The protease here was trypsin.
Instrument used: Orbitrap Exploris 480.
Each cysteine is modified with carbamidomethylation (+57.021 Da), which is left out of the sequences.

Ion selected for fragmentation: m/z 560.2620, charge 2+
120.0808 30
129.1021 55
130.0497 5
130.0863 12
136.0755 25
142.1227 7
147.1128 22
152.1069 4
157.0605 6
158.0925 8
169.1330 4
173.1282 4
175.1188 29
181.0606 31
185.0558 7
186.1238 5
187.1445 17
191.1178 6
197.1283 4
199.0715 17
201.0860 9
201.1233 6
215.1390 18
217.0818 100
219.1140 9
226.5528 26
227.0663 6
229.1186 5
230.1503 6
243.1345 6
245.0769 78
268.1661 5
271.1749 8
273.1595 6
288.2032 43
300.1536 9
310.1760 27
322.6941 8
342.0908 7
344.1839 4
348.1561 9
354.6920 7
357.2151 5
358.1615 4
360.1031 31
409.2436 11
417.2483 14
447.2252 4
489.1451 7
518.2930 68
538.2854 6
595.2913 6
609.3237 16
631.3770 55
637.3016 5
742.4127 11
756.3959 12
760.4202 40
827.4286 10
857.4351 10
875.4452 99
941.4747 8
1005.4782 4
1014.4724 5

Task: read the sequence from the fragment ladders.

The precursor sits at m/z 560.2620 with charge 2+, so the neutral mass is 1118.509 Da.

y ladder as read from the C-terminus, with water plus a proton (19.018) as the base:
y1 175.1188: +156.1010 = R
y2 288.2032: +113.0844 = L/I
y3 417.2483: +129.0451 = E
y4 518.2930: +101.0447 = T
y5 631.3770: +113.0840 = L/I
y6 760.4202: +129.0432 = E
y7 875.4452: +115.0250 = D
How far from the last y ion to MH+? 244.07 = a gap that could be D + E, or M(+15.99) + P

b ions, from the N-terminus, starting at a proton (1.007):
b2 245.0769: +244.0696 = a gap that could be D + E, or M(+15.99) + P
b3 360.1031: +115.0262 = D
b4 489.1451: +129.0420 = E

Putting the steps together: [244.0696]DELTELR. This is not a full sequence. Any L could be I.

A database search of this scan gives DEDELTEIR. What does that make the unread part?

Gap 244.0696 -> DE (244.070)
Its calculated mass is 1118.509 Da, and the precursor gives 1118.509.

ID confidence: 99%
Annotated peaks: 158.09 y1-NH3; 175.12 y1; 187.14 int(LT-CO); 197.13 int(LT-H2O); 215.14 int(LT); 217.08 a2; 227.07 b2-H2O; 243.13 int(EL); 245.08 b2; 271.17 y2-NH3; 288.20 y2; 342.09 b3-H2O; 344.18 int(ELT); 358.16 int(DEL); 360.10 b3; 417.25 y3; 489.15 b4; 518.29 y4; 631.38 y5; 742.41 y6-H2O; 760.42 y6; 857.44 y7-H2O; 875.45 y7